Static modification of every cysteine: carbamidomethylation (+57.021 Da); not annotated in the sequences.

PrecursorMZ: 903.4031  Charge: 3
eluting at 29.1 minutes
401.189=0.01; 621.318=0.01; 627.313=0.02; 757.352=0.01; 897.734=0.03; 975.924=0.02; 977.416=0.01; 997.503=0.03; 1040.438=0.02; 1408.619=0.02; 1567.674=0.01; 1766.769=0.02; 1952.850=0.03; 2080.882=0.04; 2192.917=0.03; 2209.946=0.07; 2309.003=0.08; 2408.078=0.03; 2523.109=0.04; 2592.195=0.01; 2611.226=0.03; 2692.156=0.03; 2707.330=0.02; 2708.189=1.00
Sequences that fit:
- GQDVVQEWQETS(+79.97)PTREEPAGEQK (prob. 0.95)
Mods: phosphorylation on S12
Chemical formula: C110H171N32O46P
Theoretical neutral mass: 2707.1763 Da
Precursor mass error: +4.1 ppm
Matched intensity: 87%
From protein: Microtubule-associated protein 1A (MAP1A, P78559)
Protein positions: 1643-1665
Species: Homo sapiens
Neutral mass: 2707.187 Da
Peak labels: 621.32 -> y11(2+), 627.31 -> b6, 897.73 -> prec-NH3(3+), 975.92 -> b16(2+), 1040.44 -> b17(2+), 1408.62 -> y12, 1766.77 -> y15, 1952.85 -> y16, 2192.92 -> y18-NH3, 2209.95 -> y18, 2309.00 -> y19, 2408.08 -> y20, 2523.11 -> y21, 2708.19 -> prec

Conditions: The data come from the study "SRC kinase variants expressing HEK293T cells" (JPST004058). Sample from Homo sapiens. Sample conditions: strain: HEK293T; material: cell lysate; extract: TiO2 phosphopeptide enrichment. Peptides were generated by digestion with trypsin.